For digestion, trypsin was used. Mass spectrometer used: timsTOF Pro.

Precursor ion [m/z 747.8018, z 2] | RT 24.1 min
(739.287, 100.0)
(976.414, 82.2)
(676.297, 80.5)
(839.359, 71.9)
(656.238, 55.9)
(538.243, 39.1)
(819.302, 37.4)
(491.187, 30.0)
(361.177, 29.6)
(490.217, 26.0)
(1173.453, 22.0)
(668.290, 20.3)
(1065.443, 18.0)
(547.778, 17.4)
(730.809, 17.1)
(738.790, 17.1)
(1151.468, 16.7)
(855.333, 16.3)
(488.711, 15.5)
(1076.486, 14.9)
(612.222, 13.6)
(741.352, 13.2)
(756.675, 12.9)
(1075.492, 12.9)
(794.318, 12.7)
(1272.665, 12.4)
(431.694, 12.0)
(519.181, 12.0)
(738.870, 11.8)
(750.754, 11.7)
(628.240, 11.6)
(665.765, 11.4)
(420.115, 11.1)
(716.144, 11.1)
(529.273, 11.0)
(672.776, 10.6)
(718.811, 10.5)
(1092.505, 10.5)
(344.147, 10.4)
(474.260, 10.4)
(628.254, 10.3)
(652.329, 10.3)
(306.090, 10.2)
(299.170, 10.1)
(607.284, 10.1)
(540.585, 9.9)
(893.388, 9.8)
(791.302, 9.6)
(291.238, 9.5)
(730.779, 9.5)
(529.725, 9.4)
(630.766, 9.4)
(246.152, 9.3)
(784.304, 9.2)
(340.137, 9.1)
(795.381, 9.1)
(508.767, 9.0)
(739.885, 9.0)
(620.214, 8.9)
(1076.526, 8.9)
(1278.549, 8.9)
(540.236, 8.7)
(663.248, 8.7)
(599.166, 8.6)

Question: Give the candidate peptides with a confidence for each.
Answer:
  C(+57.02)GSDVHYWEEGR (99%)

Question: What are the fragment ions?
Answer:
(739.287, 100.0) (prec-NH3++)
(976.414, 82.2) (y7)
(676.297, 80.5) (y5)
(839.359, 71.9) (y6)
(656.238, 55.9) (b6)
(538.243, 39.1) (y8++)
(819.302, 37.4) (b7)
(491.187, 30.0) (a5)
(361.177, 29.6) (y3)
(490.217, 26.0) (y4)
(1173.453, 22.0) (?)
(668.290, 20.3) (?)
(1065.443, 18.0) (?)
(547.778, 17.4) (?)
(730.809, 17.1) (?)
(738.790, 17.1) (prec-H2O++)
(1151.468, 16.7) (?)
(855.333, 16.3) (?)
(488.711, 15.5) (y7++)
(1076.486, 14.9) (?)
(612.222, 13.6) (?)
(741.352, 13.2) (?)
(756.675, 12.9) (?)
(1075.492, 12.9) (y8)
(794.318, 12.7) (?)
(1272.665, 12.4) (?)
(431.694, 12.0) (?)
(519.181, 12.0) (b5)
(738.870, 11.8) (?)
(750.754, 11.7) (?)
(628.240, 11.6) (a6)
(665.765, 11.4) (?)
(420.115, 11.1) (b4)
(716.144, 11.1) (?)
(529.273, 11.0) (?)
(672.776, 10.6) (?)
(718.811, 10.5) (?)
(1092.505, 10.5) (?)
(344.147, 10.4) (y3-NH3)
(474.260, 10.4) (?)
(628.254, 10.3) (?)
(652.329, 10.3) (?)
(306.090, 10.2) (?)
(299.170, 10.1) (?)
(607.284, 10.1) (?)
(540.585, 9.9) (?)
(893.388, 9.8) (?)
(791.302, 9.6) (a7)
(291.238, 9.5) (?)
(730.779, 9.5) (?)
(529.725, 9.4) (y8-NH3++)
(630.766, 9.4) (y10-NH3++)
(246.152, 9.3) (?)
(784.304, 9.2) (?)
(340.137, 9.1) (?)
(795.381, 9.1) (?)
(508.767, 9.0) (?)
(739.885, 9.0) (?)
(620.214, 8.9) (?)
(1076.526, 8.9) (?)
(1278.549, 8.9) (?)
(540.236, 8.7) (?)
(663.248, 8.7) (?)
(599.166, 8.6) (?)

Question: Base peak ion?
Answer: That peak, m/z 739.287, is prec-NH3++: the whole peptide after loss of ammonia.

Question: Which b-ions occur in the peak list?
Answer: b4, b5, b6 and b7.

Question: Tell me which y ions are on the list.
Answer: y3, y4, y5, y6, y7 and y8.